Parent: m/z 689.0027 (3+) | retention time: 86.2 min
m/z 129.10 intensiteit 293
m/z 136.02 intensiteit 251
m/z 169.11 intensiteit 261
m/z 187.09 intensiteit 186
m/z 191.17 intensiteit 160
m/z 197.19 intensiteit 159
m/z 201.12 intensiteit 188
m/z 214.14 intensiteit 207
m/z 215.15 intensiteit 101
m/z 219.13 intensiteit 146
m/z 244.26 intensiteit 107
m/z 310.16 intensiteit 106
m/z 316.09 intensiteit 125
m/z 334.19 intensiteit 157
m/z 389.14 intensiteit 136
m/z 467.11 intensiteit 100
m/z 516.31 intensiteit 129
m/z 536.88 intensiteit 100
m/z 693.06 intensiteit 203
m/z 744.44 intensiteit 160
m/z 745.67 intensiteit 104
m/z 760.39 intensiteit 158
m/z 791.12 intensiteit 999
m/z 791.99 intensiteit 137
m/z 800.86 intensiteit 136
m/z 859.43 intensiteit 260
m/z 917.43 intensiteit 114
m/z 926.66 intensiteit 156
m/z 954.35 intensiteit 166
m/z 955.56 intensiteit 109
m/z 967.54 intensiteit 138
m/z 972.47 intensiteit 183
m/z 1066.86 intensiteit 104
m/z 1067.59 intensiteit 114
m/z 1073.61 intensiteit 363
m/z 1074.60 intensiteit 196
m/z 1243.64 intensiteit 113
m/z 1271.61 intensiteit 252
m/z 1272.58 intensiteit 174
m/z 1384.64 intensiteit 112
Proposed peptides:
* MSDMLDEGITIVEDVNKR, very strong, 99%
Precursor mass error: -0.2 ppm
Explained intensity: 38%
Bond coverage: 12 of 17
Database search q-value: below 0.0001
Neutral mass: 2063.986 Da
Fragment matches: {"191.17": "a2+", "201.12": "b2-H2O+", "219.13": "b2+", "316.09": "b3-H2O+ or y5++", "334.19": "b3+", "516.31": "y4+", "693.06": "b6+", "744.44": "y13++", "760.39": "y6+", "800.86": "y14++", "859.43": "y7+", "967.54": "y17++", "972.47": "y8+", "1073.61": "y9+", "1074.60": "y9+ iso1", "1243.64": "y11+"}

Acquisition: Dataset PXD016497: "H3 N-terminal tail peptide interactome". Sample from Xenopus laevis. Recorded for this sample: material: egg extract; extract: biotinylated H3.3 N-terminal tail peptide pull-down, streptavidin beads. Protease for the digest: trypsin. Fragmentation: HCD; instrument: Orbitrap Fusion. Fragments were measured at unit resolution, so match them within 0.5 m/z.